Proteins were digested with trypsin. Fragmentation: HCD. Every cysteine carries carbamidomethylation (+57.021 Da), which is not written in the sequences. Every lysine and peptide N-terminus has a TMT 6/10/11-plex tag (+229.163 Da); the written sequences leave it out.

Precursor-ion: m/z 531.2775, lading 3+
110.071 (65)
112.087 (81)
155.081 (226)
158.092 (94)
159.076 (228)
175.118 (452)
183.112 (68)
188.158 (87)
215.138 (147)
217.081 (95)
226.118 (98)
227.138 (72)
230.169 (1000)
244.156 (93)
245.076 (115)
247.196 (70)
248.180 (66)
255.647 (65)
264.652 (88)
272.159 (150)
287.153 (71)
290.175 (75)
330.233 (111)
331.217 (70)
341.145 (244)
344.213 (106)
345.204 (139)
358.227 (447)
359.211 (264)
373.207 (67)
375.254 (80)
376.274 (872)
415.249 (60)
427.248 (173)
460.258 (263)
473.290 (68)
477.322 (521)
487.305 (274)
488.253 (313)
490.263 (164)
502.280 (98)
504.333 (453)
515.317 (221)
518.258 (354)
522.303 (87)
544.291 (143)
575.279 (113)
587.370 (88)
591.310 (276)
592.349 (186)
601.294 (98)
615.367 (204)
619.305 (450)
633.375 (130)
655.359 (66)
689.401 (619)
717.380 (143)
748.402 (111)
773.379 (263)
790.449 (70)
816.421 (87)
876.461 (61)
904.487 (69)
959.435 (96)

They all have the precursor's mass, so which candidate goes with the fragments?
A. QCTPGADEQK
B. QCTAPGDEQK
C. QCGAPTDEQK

(A)
The number of matched b and y ions is 10 for A, 8 for B and 8 for C.

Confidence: high, 99%
Peak labels:
internal PGA	226.118
intact tag	230.169
y2-NH3^2	244.156
a1	330.233
internal PGAD	341.145
b1	358.227
y1	376.274
y2-NH3	487.305
a2	490.263
y2	504.333
b2	518.258
a3	591.310
b3-H2O	601.294
y3-H2O	615.367
b3	619.305
y3	633.375
y4	748.402
b5	773.379
y6	876.461
b7	959.435